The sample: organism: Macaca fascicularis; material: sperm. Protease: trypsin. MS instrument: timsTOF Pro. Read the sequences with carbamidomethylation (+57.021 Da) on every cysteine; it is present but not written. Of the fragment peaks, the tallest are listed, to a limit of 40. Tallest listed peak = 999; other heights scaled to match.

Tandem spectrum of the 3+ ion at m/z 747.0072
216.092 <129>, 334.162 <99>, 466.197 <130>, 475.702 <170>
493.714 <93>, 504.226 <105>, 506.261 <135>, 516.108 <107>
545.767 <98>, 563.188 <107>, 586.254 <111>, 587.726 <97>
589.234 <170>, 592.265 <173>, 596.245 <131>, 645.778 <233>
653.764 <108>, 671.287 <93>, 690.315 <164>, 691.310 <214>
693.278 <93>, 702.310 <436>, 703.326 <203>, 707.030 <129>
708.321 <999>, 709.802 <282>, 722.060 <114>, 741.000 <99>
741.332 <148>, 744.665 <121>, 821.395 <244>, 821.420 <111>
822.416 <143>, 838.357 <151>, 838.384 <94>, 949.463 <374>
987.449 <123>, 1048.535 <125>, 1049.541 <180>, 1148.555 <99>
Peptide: KCN[Deamidated]GGAINCTNVQISDSPFR
Certainty: 85%
PTMs: deamidation on N3
Monoisotopic mass: 2238.0158 Da
Error: -7.1 ppm
Matched intensity: 57%
Observed mass: 2238.000 Da
Order taken from the database: K1-A6, N8-N11, S15-D16, S17-R20
Fragment annotation:
- y4, 506.261
- y6, 708.321
- y7, 821.420
- y8, 949.463
- y9, 1048.535
- b6, 589.234
- b7, 702.310
- b11++, 596.245
- b12++, 645.778
- b13++, 709.802
- y6-H2O, 690.315
- y6-NH3, 691.310
- y12-H2O++, 703.326
- b11-NH3++, 587.726
- precursor-H2O+++, 741.000
- precursor-NH3+++, 741.332